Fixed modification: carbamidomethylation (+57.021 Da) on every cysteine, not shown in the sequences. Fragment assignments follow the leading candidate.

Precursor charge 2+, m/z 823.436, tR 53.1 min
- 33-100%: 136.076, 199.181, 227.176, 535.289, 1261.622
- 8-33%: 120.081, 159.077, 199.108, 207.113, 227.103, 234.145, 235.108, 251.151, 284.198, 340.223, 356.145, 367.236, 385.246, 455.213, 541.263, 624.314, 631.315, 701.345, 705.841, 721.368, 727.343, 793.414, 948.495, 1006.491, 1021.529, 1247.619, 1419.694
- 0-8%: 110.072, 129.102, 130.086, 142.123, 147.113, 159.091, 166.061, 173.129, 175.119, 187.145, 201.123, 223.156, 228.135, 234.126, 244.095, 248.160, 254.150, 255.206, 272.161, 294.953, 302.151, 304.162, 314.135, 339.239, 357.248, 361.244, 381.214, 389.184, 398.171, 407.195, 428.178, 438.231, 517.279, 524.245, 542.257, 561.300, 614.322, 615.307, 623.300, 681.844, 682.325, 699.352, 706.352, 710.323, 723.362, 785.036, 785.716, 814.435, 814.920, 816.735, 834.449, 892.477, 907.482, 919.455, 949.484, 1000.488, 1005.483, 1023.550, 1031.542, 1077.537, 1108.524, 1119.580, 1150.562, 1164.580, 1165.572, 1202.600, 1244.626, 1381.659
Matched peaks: y5 at 535.289, y11 at 1261.622, a2 at 199.181, b2 at 227.176, y6 at 721.368, y11^2+ at 631.315, int(FS-CO) at 207.113, int(FS) at 235.108, b3 at 284.198, b4 at 385.246, y13 at 1419.694, y2 at 234.145, y13-H2O^2+ at 701.345, Imm-F at 120.081, int(PSENIW) at 727.343, int(PSENI) at 541.263, y8 at 948.495, int(GT) at 159.077, b4-H2O at 367.236, int(TP) at 199.108, y5-H2O at 517.279, y1-H2O at 129.102, int(LGT) at 272.161, y10 at 1164.580, y1 at 147.113, y9 at 1077.537, int(LGT-H2O) at 254.150, y4 at 438.231, int(PGFS) at 389.184, y3 at 381.214, a4 at 357.248, y12^2+ at 681.844, y1-NH3 at 130.086, y7 at 834.449, prec-NH3^2+ at 814.920, prec-H2O^2+ at 814.435, b9-H2O at 907.482, Imm-W at 159.091, int(PGF) at 302.151, int(PSEN) at 428.178, int(PSE) at 314.135, int(NI) at 228.135, int(EN) at 244.095
Match: LLGTPSENIWPGFSK, probability 99%
Explained intensity: 63%; Bonds covered: 13 of 14; Protein match: Cyclin-dependent kinase 10 (CDK10, Q15131); Location: 254-268; Protein's organism: Homo sapiens

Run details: The origin of the sample is Homo sapiens. Tandem mass spectra were obtained by HCD.